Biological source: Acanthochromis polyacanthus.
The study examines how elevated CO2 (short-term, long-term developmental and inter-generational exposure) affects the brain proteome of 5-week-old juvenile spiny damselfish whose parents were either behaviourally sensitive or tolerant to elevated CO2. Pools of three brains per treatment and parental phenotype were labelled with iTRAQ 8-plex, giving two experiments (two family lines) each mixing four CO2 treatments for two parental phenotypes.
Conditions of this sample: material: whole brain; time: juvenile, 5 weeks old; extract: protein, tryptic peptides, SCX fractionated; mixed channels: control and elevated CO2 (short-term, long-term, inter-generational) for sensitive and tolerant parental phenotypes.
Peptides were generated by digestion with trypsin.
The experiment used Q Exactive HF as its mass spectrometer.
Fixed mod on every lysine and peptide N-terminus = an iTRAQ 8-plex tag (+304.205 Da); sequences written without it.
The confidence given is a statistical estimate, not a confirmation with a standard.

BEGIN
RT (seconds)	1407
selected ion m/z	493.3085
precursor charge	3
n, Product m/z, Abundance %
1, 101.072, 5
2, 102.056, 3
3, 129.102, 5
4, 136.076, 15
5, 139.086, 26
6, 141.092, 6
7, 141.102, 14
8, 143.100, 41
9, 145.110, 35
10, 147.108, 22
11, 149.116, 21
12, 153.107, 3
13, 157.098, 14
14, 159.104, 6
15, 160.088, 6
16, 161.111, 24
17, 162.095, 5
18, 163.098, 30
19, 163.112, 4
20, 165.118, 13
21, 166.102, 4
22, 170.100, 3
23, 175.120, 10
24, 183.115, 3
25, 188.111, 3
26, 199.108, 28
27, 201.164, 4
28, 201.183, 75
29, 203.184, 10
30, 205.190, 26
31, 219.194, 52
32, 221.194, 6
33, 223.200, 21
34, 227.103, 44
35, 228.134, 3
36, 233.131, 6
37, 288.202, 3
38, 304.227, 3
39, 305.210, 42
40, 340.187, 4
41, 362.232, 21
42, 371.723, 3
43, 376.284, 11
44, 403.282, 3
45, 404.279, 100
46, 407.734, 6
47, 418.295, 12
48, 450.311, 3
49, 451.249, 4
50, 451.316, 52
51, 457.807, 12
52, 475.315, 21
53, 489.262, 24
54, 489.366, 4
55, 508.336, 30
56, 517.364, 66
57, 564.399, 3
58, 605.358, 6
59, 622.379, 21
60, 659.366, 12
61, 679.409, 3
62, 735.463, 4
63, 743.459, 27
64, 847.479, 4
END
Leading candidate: VIPELNGK, 99%
Theoretical neutral mass: 1476.9125 Da | Precursor mass error: -6.0 ppm | Explained intensity: 34% | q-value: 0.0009 | Neutral mass: 1476.904 Da
Assignments:
404.28 → b1
517.36 → b2
451.32 → y1
305.21 → intact tag
508.34 → y2
743.46 → b4
622.38 → y3
376.28 → a1
605.36 → y3-NH3
735.46 → y4
489.37 → a2
847.48 → y5-NH3
340.19 → internal IPE
102.06 → imm(E)